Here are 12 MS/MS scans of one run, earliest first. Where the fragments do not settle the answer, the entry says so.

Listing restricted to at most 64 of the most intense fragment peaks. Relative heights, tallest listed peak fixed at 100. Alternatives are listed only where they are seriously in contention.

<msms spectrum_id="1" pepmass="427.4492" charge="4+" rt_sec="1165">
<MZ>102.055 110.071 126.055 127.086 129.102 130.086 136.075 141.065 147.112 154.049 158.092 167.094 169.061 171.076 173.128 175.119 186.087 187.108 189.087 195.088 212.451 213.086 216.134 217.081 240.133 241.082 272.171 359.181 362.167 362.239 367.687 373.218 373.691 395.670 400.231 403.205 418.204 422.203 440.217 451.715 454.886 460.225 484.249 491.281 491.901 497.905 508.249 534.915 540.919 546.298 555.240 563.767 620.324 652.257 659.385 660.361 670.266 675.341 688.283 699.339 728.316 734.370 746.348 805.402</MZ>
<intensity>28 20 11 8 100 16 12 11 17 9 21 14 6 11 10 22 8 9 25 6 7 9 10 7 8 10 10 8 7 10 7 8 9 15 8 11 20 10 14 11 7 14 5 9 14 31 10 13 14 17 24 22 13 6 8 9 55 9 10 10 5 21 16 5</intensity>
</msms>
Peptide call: EEKADDVN(deam)ANEESKK, probability 0.65; or EEKADDVNANEESKK with an M+1 precursor, probability 0.25
A deamidated peptide is hard to tell from a heavier isotope of the unmodified one.
Peak labels (best match):
147.112 → y1
362.239 → y3
491.281 → y4
620.324 → y5
734.370 → y6
367.687 → y6++
805.402 → y7
403.205 → y7++
688.283 → b6
129.102 → y1-H2O
130.086 → y1-NH3
451.715 → y8-H2O++
241.082 → b2-H2O
440.217 → b4-H2O
555.240 → b5-H2O
670.266 → b6-H2O
102.055 → a1

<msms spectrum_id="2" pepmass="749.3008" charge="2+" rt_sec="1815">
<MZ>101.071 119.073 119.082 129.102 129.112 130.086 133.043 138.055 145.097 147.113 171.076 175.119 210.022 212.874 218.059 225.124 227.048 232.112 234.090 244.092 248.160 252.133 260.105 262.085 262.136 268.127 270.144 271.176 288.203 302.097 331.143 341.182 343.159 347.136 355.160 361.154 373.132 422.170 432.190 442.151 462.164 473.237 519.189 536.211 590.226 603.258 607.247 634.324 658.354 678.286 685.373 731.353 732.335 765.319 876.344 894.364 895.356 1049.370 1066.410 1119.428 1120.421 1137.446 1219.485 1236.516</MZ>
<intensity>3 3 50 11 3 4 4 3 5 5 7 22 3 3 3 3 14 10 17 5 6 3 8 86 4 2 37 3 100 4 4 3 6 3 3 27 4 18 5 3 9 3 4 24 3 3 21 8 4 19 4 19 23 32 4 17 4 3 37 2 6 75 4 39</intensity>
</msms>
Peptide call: TC(cam)VAD(cam)ESAANC(cam)DK, probability 0.75
Peak labels:
147.113 → y1
262.136 → y2
422.170 → y3
536.211 → y4
607.247 → y5
678.286 → y6
765.319 → y7
894.364 → y8
1066.410 → y9
1137.446 → y10
1236.516 → y11
262.085 → b2
361.154 → b3
432.190 → b4
129.102 → y1-H2O
130.086 → y1-NH3
519.189 → y4-NH3
590.226 → y5-NH3
876.344 → y8-H2O
1119.428 → y10-H2O
1120.421 → y10-NH3
1219.485 → y11-NH3
234.090 → a2
232.112 → int(C(cam)V-CO)
244.092 → int(AD(cam))
260.105 → int(C(cam)V)
302.097 → int(D(cam)E)
331.143 → int(C(cam)VA)
343.159 → int(VAD(cam))
373.132 → int(AD(cam)E)
133.043 → C(cam) immonium

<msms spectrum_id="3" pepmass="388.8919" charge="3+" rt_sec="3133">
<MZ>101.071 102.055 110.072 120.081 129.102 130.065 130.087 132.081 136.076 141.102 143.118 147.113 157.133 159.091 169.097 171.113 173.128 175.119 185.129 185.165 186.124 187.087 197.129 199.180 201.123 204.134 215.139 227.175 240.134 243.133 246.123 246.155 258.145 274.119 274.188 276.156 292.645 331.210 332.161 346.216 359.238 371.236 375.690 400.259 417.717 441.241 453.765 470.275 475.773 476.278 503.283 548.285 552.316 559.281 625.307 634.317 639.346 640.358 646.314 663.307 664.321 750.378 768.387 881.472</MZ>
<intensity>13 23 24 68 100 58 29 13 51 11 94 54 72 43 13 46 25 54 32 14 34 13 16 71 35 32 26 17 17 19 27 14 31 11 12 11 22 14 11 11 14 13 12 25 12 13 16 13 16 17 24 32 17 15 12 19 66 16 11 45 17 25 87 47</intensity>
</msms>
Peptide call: VAIIESYK(cam)GK, probability 0.75
Peak labels:
147.113 → y1
204.134 → y2
552.316 → y4
639.346 → y5
768.387 → y6
881.472 → y7
441.241 → y7++
171.113 → b2
129.102 → y1-H2O
130.087 → y1-NH3
186.124 → y2-H2O
750.378 → y6-H2O
375.690 → y6-H2O++
143.118 → a2
102.055 → E immonium
136.076 → Y immonium

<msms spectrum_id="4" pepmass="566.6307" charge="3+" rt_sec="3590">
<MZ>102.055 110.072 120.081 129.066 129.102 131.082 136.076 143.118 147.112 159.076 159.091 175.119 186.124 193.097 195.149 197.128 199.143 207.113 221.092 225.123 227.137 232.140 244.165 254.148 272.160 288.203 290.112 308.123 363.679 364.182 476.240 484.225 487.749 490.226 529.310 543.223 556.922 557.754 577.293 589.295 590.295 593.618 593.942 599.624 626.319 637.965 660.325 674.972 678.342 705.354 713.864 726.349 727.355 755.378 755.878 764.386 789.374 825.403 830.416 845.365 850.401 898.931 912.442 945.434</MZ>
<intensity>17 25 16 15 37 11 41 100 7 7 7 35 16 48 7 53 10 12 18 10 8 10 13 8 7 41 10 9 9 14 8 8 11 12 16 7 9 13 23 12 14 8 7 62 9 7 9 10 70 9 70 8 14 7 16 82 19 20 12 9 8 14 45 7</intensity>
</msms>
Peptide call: (cam)-ITASMAHNREELLR, probability 0.40
Peak labels:
175.119 → y1
288.203 → y2
678.342 → y11++
713.864 → y12++
764.386 → y13++
272.160 → b2
626.319 → y10-NH3++
705.354 → y12-NH3++
755.378 → y13-H2O++
755.878 → y13-NH3++
254.148 → b2-H2O
143.118 → a1
244.165 → a2
102.055 → E immonium
110.072 → H immonium

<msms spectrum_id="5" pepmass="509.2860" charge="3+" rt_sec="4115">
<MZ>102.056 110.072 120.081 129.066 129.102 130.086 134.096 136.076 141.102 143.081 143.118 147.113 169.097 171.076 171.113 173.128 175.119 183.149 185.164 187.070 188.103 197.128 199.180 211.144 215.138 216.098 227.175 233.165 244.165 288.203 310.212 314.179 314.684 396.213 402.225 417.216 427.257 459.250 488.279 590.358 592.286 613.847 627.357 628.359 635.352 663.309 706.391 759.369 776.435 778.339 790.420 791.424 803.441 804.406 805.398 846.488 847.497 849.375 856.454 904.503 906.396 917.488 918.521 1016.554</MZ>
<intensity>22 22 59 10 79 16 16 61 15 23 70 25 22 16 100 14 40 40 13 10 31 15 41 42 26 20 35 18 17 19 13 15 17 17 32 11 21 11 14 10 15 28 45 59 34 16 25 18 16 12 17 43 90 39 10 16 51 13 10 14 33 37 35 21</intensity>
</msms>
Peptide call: IGEPLVLSC(cam)K(cam)GAPK, probability 0.70
Peak labels:
147.113 → y1
244.165 → y2
804.406 → y7
917.488 → y8
459.250 → y8++
1016.554 → y9
613.847 → y11++
171.113 → b2
129.102 → y1-H2O
130.086 → y1-NH3
143.118 → a2
310.212 → int(PLV)
102.056 → E immonium

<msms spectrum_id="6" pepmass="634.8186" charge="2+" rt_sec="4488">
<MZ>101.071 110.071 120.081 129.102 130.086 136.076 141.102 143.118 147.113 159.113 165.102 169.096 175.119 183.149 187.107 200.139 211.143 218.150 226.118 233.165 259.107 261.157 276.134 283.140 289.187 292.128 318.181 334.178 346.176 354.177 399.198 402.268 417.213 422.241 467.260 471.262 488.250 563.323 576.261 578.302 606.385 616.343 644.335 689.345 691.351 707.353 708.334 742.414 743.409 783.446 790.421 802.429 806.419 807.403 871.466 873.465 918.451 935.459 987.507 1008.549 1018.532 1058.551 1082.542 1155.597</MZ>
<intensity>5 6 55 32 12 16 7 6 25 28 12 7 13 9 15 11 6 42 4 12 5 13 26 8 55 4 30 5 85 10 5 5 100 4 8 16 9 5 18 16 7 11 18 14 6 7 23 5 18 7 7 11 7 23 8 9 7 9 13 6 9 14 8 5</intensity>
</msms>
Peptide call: SVFQVSQ(deam)M(ox)VAR, probability 0.65; or SVFQ(deam)VSQM(ox)VAR, probability 0.05
Too few site-determining ions to place the modification firmly.
Peak labels (best match):
175.119 → y1
708.334 → y6
807.403 → y7
935.459 → y8
1082.542 → y9
187.107 → b2
334.178 → b3
644.335 → y6-CH4SO
743.409 → y7-CH4SO
871.466 → y8-CH4SO
1018.532 → y9-CH4SO
169.096 → b2-H2O
159.113 → a2
101.071 → Q immonium
120.081 → F immonium

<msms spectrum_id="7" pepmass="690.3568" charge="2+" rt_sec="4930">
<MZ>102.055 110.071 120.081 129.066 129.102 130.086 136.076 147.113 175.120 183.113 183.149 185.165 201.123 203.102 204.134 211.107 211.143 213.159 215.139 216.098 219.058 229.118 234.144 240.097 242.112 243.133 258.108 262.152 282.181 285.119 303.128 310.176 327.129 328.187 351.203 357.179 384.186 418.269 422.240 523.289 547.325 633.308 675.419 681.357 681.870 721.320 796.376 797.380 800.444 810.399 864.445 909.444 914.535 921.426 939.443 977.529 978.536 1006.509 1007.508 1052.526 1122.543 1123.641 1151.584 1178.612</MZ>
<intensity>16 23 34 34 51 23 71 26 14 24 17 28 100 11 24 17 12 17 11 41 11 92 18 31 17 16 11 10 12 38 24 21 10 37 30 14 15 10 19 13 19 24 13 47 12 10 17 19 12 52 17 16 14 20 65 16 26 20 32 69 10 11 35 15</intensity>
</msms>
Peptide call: no reliable match

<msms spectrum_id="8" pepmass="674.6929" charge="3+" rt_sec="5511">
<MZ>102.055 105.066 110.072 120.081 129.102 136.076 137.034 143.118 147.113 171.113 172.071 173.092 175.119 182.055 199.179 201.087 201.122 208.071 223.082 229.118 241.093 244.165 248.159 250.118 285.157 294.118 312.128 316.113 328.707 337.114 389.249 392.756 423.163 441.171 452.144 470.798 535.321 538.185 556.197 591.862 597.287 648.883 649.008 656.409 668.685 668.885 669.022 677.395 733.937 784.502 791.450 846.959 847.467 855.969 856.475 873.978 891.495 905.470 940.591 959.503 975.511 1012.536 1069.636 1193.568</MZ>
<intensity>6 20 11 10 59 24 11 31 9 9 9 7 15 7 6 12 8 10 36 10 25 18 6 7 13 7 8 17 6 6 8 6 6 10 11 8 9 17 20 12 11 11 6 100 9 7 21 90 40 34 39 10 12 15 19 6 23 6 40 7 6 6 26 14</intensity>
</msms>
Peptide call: SH(ox)AEDLGNLEGVKPAVLTR, probability 0.75
Peak labels:
175.119 → y1
389.249 → y3
656.409 → y6
328.707 → y6++
784.502 → y7
392.756 → y7++
940.591 → y9
470.798 → y9++
1069.636 → y10
535.321 → y10++
591.862 → y11++
648.883 → y12++
677.395 → y13++
733.937 → y14++
791.450 → y15++
855.969 → y16++
891.495 → y17++
241.093 → b2
312.128 → b3
441.171 → b4
556.197 → b5
668.885 → y13-NH3++
846.959 → y16-H2O++
959.503 → y18-NH3++
223.082 → b2-H2O
294.118 → b3-H2O
423.163 → b4-H2O
538.185 → b5-H2O
668.685 → prec-H2O+++
669.022 → prec-NH3+++
143.118 → int(LG-CO)
171.113 → int(LG)
172.071 → int(GN)
173.092 → int(AE-CO)
201.087 → int(AE)
201.122 → int(DL-CO)
229.118 → int(DL)
285.157 → int(LGN)
316.113 → int(AED)
102.055 → E immonium
110.072 → H immonium
847.467 → y16-H2O++ 13C
856.475 → y16++ 13C

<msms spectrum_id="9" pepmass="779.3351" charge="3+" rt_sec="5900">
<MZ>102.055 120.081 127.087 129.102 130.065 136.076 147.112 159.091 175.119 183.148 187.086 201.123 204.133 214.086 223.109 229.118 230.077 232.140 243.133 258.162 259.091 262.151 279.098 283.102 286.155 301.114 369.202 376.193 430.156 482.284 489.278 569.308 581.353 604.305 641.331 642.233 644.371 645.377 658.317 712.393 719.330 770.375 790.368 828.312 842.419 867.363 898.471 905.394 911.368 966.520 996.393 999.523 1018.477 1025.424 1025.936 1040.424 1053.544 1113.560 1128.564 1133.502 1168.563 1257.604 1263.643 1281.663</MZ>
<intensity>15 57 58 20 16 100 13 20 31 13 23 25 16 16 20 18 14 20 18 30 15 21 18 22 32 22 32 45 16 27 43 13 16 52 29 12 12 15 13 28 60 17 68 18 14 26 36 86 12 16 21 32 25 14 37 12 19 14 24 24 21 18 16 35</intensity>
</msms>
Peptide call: VWTSGQVEEYDLDADDINSR with an aluminium ion in place of three protons (+23.958 Da) (unlocalised), probability 0.90
Peak labels:
175.119 → y1
262.151 → y2
376.193 → y3
489.278 → y4
604.305 → y5
719.330 → y6
790.368 → y7
905.394 → y8
1018.477 → y9
1133.502 → y10
286.155 → b2
1040.424 → b9
258.162 → a2
201.123 → int(DL-CO)
229.118 → int(DL)
279.098 → int(YD)
102.055 → E immonium
136.076 → Y immonium
159.091 → W immonium

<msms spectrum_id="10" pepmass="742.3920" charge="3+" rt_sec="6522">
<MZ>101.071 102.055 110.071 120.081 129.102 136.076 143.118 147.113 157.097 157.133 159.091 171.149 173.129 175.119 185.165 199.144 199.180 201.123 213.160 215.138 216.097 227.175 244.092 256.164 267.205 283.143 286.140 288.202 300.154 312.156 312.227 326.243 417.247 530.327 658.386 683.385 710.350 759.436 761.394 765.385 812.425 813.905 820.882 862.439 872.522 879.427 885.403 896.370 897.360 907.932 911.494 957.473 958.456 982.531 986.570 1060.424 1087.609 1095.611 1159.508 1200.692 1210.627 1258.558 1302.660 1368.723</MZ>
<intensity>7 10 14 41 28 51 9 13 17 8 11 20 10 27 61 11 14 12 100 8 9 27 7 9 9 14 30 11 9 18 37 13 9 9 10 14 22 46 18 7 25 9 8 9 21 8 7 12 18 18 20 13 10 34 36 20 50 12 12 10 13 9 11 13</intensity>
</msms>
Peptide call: VLVVGMGNSGTDIAVEASH(cam)LAK, probability 0.70
Peak labels:
147.113 → y1
683.385 → y6
812.425 → y7
911.494 → y8
982.531 → y9
1095.611 → y10
813.905 → y16++
879.427 → y17++
907.932 → y18++
957.473 → y19++
213.160 → b2
312.227 → b3
129.102 → y1-H2O
201.123 → y2-NH3
185.165 → a2
256.164 → int(VVG)
300.154 → int(DIA)
102.055 → E immonium
110.071 → H immonium

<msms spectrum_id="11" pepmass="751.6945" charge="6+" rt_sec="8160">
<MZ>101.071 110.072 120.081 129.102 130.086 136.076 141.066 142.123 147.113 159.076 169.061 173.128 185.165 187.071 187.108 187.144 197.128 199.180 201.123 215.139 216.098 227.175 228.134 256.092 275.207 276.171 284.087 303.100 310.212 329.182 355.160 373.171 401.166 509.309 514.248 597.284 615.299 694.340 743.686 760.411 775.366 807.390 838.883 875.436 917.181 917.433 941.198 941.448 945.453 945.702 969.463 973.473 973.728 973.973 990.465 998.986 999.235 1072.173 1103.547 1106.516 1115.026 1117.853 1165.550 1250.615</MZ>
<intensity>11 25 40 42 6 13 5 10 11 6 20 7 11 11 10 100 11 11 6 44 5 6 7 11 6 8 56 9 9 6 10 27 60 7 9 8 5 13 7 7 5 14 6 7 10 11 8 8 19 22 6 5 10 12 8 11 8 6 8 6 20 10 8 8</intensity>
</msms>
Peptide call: (fo)-GTDVITLLNTVHYDSDQFKTPQEFNPEHFLDDNHSFKK, probability 0.35
Peak labels:
147.113 → y1
275.207 → y2
509.309 → y4
760.411 → y6
875.436 → y7
990.465 → y8
1103.547 → y9
1250.615 → y10
694.340 → y11++
807.390 → y13++
1115.026 → y18++
743.686 → y18+++
1165.550 → y19++
187.071 → b2
401.166 → b4
514.248 → b5
615.299 → b6
129.102 → y1-H2O
130.086 → y1-NH3
1106.516 → y18-NH3++
169.061 → b2-H2O
284.087 → b3-H2O
597.284 → b6-H2O
159.076 → a2
373.171 → a4
173.128 → int(TV-CO)
187.144 → int(IT-CO)
197.128 → int(IT-H2O)
199.180 → int(LL-CO)
201.123 → int(TV)
215.139 → int(IT)
216.098 → int(NT)
227.175 → int(LL)
228.134 → int(LN)
276.171 → int(FK)
329.182 → int(LNT)
355.160 → int(PQE)
101.071 → Q immonium
110.072 → H immonium
120.081 → F immonium
136.076 → Y immonium

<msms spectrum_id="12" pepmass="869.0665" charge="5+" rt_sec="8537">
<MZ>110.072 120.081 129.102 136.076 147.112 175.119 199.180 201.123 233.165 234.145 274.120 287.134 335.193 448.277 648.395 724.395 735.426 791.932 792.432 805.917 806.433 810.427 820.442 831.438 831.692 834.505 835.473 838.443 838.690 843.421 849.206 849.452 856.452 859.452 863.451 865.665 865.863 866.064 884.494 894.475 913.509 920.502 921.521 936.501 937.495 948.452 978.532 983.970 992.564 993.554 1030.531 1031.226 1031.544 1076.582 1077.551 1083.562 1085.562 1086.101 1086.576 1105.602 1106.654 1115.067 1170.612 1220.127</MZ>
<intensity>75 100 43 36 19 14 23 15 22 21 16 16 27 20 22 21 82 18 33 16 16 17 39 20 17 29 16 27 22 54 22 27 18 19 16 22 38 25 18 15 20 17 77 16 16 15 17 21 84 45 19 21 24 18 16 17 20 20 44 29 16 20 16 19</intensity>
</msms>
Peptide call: LLSH(cam)C(cam)LLVTLASHHPADFTPAVHASLDKFLASVSTVLTSK, probability 0.15; or LLSH(cam)C(cam)LLVTLASHHPADFTPAVHASLDKFIASVSTVLTSK, probability 0.15
I/L variants: identical fragment masses.
Peak labels (best match):
147.112 → y1
234.145 → y2
335.193 → y3
448.277 → y4
648.395 → y6
735.426 → y7
834.505 → y8
921.521 → y9
992.564 → y10
1086.101 → y21++
724.395 → y21+++
806.433 → y37^5
894.475 → b7
993.554 → b8
820.442 → b14++
1030.531 → b28+++
129.102 → y1-H2O
1076.582 → b9-H2O
199.180 → a2
865.665 → prec-NH3^5
201.123 → int(LS)
274.120 → int(C(cam)L)
110.072 → H immonium
120.081 → F immonium
865.863 → prec-NH3^5 13C
866.064 → prec-NH3^5 13C2

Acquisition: Species sampled: Mus musculus. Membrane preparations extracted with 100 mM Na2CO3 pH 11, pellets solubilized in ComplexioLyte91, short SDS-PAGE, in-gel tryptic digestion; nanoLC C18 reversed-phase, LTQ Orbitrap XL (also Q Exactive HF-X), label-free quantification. Sample details: genotype: wild type; material: lung; extract: integral membrane fraction (carbonate-extracted); time: adult. enzyme=trypsin.